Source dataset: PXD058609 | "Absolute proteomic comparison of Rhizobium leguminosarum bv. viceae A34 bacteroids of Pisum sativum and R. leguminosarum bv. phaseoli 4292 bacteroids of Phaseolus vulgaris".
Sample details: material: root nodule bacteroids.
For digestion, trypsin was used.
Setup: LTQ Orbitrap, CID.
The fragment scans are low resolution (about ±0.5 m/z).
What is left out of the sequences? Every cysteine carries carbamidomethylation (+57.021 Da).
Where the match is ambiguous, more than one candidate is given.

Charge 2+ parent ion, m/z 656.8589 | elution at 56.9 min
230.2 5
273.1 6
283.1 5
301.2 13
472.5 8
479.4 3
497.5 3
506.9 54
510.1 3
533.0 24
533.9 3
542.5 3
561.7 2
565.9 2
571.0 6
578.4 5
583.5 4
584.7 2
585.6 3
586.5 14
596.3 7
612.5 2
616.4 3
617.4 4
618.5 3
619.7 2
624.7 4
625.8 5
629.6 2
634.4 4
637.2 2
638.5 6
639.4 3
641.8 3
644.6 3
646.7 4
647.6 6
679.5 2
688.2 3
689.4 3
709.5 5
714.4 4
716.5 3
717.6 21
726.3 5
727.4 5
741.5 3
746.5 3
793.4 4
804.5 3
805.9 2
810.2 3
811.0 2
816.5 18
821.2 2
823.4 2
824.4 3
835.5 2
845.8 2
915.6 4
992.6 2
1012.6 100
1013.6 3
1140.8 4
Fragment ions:
  472.5 y4
  586.5 y5 +N
  717.6 y6 +M
  816.5 y7 +V
  915.6 y8 +V
  1012.6 y9 +P
  506.9 y9++
  1140.8 y11 +GA
  230.2 b3 +TAG
  301.2 b4 +A
  497.5 b6 +PV
  596.3 b7 +V
  283.1 b4-H2O
  479.4 b6-H2O
  578.4 b7-H2O
  709.5 b8-H2O
  823.4 b9-H2O
  273.1 a4
  1013.6 y9 13C
What it could be:
- TAGAPVVMNPISR, confident
PTMs: none; Precursor mass error: +4.8 ppm; Explained intensity: 63%; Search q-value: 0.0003; Protein: Ozone-responsive stress-related protein (PHAVU_001G134700g, V7CZA0); Protein positions: 86-98; Species: Phaseolus vulgaris; Observed mass: 1311.703 Da